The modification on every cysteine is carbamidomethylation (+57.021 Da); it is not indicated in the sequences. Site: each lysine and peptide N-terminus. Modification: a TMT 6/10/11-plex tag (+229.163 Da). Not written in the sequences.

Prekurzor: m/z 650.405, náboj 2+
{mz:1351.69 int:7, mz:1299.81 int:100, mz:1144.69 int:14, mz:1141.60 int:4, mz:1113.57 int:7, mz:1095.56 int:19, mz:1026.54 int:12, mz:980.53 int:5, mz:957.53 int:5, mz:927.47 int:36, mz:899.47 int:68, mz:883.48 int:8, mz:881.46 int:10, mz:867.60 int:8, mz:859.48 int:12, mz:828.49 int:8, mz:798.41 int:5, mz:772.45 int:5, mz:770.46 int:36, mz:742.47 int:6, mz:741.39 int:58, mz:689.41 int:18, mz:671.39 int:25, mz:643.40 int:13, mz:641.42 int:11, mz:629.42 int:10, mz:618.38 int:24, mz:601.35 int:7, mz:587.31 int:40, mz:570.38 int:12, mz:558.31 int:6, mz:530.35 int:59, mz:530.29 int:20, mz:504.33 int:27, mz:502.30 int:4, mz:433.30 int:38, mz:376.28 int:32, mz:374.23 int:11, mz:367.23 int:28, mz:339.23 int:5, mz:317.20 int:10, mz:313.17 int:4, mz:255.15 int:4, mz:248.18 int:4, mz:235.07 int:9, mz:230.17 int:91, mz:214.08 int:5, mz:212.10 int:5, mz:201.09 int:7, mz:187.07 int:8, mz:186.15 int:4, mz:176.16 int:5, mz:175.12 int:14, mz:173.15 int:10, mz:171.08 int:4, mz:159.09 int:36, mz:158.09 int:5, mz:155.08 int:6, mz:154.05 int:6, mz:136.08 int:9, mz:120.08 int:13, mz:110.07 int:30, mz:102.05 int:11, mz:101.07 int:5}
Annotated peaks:
cleaved tag: 230.17
b1: 317.20
b2: 374.23
y1: 376.28
y2: 433.30
y3: 530.35
b4: 558.31
y4: 629.42
a5: 643.40
b5: 671.39
a6: 742.47
b6: 770.46
p: 1299.81
Top hit: SGPSLVPGK (99%)
Formula: C53[13C]8H104N12[15N]2O16
Monoisotopic mass: 1298.7964 Da
Explained intensity: 39%
Bonds covered: 7 of 8
Neutral mass: 1298.795 Da

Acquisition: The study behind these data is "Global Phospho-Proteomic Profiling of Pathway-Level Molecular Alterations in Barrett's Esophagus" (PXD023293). The sample was sourced from Homo sapiens. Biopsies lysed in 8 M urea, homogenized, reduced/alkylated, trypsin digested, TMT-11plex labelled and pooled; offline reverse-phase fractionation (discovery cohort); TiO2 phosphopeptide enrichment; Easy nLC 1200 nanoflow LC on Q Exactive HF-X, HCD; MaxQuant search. Sample details: material: esophageal biopsy; multiplexed: Barrett's esophagus, paired adjacent normal and non-Barrett's control biopsies. The digestion used trypsin. The experiment used Q Exactive HF-X as its mass spectrometer. Multiply charged fragments may be listed at their singly charged m/z, since the data were charge-deconvoluted.